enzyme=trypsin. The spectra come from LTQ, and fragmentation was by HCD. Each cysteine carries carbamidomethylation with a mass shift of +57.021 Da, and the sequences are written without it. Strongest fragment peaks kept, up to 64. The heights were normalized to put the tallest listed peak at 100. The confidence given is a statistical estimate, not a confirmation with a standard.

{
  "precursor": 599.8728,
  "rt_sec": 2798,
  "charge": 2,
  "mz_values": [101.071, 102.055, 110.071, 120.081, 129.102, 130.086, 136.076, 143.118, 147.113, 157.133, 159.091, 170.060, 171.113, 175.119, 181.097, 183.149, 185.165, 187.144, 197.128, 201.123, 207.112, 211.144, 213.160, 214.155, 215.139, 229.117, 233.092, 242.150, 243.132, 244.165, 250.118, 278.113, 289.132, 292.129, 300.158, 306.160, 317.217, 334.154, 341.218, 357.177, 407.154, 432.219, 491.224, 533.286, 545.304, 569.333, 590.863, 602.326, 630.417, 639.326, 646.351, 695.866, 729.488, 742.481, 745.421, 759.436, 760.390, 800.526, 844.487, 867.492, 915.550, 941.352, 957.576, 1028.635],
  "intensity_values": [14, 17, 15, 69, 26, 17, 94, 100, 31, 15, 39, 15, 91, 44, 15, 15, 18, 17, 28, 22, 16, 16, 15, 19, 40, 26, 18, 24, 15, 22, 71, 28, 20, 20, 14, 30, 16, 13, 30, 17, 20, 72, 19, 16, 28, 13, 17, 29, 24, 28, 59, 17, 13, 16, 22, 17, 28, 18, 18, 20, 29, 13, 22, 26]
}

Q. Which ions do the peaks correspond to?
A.
- 147.113: y1
- 317.217: y3
- 630.417: y6
- 729.488: y7
- 800.526: y8
- 915.550: y9
- 1028.635: y10
- 171.113: b2
- 569.333: b6
- 129.102: y1-H2O
- 130.086: y1-NH3
- 143.118: a2
- 590.863: parent-H2O^2
- 300.158: internal LDA

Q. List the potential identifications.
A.
1) AVLDAVTLVAVK - confident, 99%

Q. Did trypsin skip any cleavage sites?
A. No missed cleavages.

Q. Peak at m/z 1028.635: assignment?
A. For m/z 1028.635, the assignment is y10: the last 10 residues (LDAVTLVAVK), charge 1+.

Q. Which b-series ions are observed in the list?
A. b2 and b6.